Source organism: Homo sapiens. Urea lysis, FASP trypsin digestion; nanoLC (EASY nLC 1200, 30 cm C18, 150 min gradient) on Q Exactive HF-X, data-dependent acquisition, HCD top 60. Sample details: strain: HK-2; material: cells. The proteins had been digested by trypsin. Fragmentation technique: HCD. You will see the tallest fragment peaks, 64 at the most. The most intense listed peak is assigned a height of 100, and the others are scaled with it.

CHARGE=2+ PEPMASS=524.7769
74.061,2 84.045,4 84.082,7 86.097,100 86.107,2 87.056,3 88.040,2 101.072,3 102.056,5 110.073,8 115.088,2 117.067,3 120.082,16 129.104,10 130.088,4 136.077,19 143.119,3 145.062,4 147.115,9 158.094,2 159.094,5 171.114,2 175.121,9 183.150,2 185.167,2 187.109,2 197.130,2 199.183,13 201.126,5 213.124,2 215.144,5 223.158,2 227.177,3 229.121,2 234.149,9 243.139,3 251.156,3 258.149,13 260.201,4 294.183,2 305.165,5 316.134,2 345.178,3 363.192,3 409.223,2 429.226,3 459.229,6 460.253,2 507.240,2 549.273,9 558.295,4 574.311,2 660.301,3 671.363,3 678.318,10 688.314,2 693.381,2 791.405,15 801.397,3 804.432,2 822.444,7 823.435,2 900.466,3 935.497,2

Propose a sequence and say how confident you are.
SGLLEWESK
Match confidence: near certain
Also possible: none

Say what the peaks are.
imm(E-18) (84.045), imm(K-17) (84.082), imm(L/I) (86.097), imm(E) (102.056), a2 (117.067), y1-18 (129.104), y1-17 (130.088), internal GL-28 (143.119), b2 (145.062), y1 (147.115), imm(W) (159.094), internal GL (171.114), internal LL-28 (199.183), internal LE-28 (215.144), internal LL (227.177), y2 (234.149), internal LE (243.139), b3 (258.149), internal EW (316.134), y3-18 (345.178), y3 (363.192), y4 (549.273), y5-18 (660.301), y5 (678.318), y6 (791.405)

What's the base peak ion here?
The ion imm(L/I) accounts for m/z 86.097: the immonium ion of leucine or isoleucine.

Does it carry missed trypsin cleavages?
None present.

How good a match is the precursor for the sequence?
Theoretical m/z = 524.7691, thus error = +14.8 ppm.